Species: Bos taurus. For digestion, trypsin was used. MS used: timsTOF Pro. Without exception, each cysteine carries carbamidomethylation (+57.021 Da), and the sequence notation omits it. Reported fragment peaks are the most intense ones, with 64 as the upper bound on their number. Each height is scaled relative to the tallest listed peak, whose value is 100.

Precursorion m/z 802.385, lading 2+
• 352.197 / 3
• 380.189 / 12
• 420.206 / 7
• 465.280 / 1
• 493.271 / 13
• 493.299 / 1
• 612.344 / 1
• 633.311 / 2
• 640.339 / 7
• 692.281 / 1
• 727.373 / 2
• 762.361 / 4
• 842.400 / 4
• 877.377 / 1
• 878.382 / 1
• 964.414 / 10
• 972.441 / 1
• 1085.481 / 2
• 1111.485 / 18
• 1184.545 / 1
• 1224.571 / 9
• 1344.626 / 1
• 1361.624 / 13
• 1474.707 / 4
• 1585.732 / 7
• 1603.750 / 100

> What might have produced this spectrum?
(+42.01)-SLHLFSDENVTGDK
Probability correct: 99%

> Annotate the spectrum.
ion	m/z
a3	352.197
b3	380.189
y4	420.206
a4	465.280
b4	493.271
a5	612.344
y6	633.311
b5	640.339
b6	727.373
y7	762.361
b7	842.400
y8	877.377
y8 13C	878.382
y9	964.414
b9	1085.481
y10	1111.485
b10	1184.545
y11	1224.571
y12	1361.624
y13	1474.707
parent	1603.750

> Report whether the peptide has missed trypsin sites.
No site was missed.

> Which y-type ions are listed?
y4, y6, y7, y8, y9, y10, y11, y12 and y13.